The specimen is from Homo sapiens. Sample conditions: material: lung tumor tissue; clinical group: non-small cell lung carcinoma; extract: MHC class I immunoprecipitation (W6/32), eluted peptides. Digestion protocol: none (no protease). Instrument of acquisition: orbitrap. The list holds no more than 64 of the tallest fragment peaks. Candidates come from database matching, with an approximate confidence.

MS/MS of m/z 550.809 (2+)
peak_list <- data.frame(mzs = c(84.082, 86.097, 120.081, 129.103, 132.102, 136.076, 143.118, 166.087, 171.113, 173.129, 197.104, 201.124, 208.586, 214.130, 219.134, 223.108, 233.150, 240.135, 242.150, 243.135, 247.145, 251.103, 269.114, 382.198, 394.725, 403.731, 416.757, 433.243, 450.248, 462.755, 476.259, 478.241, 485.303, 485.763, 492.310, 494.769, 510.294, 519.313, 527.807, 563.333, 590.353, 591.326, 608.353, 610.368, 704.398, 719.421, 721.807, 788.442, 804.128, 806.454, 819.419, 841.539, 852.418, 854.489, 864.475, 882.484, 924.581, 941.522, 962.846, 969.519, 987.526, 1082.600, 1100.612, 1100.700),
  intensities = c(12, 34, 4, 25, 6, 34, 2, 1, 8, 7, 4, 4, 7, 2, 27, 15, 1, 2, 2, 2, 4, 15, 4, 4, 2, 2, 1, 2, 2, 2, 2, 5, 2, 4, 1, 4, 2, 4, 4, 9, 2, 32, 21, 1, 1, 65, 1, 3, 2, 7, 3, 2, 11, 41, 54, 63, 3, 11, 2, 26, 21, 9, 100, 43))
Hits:
1. GRTYLKYSI | 0.99
Modifications: none | Calculated mass: 1099.6026 Da | Bonds covered: 6 of 8 | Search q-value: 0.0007 | Species: Homo sapiens | Order not fixed by the main ion series: G1-R2, T3-Y4
Identified fragments: immonium K-NH3 84.082 | immonium L/I 86.097 | y1 132.102 | immonium Y 136.076 | b2-NH3 197.104 | y2-H2O 201.124 | b2 214.130 | y2 219.134 | int. YS-CO 223.108 | int. YS 251.103 | y3 382.198 | a4 450.248 | b8-H2O(2+) 476.259 | b4 478.241 | y4 510.294 | a5 563.333 | b5 591.326 | b6 719.421 | a7 854.489 | b7-H2O 864.475 | b7 882.484 | a8 941.522 | b8 969.519 | precursor 1100.612